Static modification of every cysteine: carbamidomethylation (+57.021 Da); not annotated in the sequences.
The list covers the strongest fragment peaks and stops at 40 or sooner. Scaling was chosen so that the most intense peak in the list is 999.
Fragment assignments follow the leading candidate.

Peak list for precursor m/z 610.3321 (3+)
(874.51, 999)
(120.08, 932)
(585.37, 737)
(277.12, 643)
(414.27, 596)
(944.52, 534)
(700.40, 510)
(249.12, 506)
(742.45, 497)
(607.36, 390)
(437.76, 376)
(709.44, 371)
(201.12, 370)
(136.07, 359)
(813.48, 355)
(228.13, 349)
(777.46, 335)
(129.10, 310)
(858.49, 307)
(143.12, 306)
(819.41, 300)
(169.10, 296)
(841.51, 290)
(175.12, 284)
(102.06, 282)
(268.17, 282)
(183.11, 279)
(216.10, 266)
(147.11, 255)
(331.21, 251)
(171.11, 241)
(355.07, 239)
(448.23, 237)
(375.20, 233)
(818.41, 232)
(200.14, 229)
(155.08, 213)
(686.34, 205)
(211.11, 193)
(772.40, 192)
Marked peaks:
mz,ion
102.06,a1
136.07,Y immonium
175.12,y1
201.12,a2
211.11,b2-H2O
268.17,internal PGI
331.21,y3
437.76,y8++
607.36,y5
686.34,b6
777.46,y7
874.51,y8
Match: EVELNTPTAPGIYLGVR
How sure: 0.90
Close rivals: nothing close
Modifications: none | Precursor mass error: +0.8 ppm | Matched intensity: 29% | Cleavages seen: 6 of 16 | Observed mass: 1827.974 Da
Probable co-eluting peptide: INFLNTDPAVSQIPAVK/3 at m/z 609.67, with y1 147.11, b2 228.13, b3 375.20, y4 414.27, y7 742.45, y8 841.51

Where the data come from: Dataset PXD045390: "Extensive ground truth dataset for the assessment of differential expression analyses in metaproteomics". Digest: trypsin. Peptides were fragmented with HCD and the spectra were recorded on Orbitrap Exploris 480.